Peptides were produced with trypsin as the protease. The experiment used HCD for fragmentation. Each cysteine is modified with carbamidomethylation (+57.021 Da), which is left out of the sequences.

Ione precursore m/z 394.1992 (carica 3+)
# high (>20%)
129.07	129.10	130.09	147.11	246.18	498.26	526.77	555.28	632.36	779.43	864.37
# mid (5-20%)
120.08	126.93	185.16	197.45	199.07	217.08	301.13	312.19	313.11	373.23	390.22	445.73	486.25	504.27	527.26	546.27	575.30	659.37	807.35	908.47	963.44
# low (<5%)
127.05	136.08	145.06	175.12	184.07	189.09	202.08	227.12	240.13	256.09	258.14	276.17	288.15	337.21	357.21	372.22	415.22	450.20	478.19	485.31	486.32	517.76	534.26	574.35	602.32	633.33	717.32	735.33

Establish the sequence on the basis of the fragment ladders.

The neutral mass of the precursor (m/z 394.1992, 3+) is 1179.576 Da.

Stepping through the y ions from the C-terminus, beginning from water plus a proton (19.018):
y1 147.11: +128.09 = K
y2 246.18: +99.07 = V
y4 504.27: +258.09 = a mass that would fit E + E
y5 632.36: +128.09 = K
y6 779.43: +147.07 = F
y7 908.47: +129.04 = E
What is left from the last y ion to MH+: 272.11 = an open gap

Combined: [272.11]EFK[258.09]VK. These steps give only the mass of each gap.

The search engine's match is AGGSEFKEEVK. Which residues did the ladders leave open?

- AGGS: calculated 272.112, observed 272.11
- EE: calculated 258.085, observed 258.09
The peptide's calculated mass is 1179.577 Da.

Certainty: very strong, 99%
Labelled peaks: 555.28 is y10++ | 129.10 is y1-H2O | 147.11 is y1 | 246.18 is y2 | 130.09 is y1-NH3 | 779.43 is y6 | 526.77 is y9++ | 129.07 is b2 | 498.26 is y8++ | 632.36 is y5 | 504.27 is y4 | 546.27 is y10-H2O++ | 120.08 is imm. F | 390.22 is y6++ | 445.73 is y7-H2O++ | 908.47 is y7 | 486.25 is y4-H2O | 217.08 is int SE | 199.07 is int SE-H2O | 258.14 is int KE | 202.08 is int GGS | 276.17 is int FK | 357.21 is y3-H2O | 517.76 is y9-H2O++ | 189.09 is int SE-CO | 240.13 is int KE-H2O | 534.26 is int EFKE | 184.07 is int GGS-H2O | 145.06 is int GS | 127.05 is int GS-H2O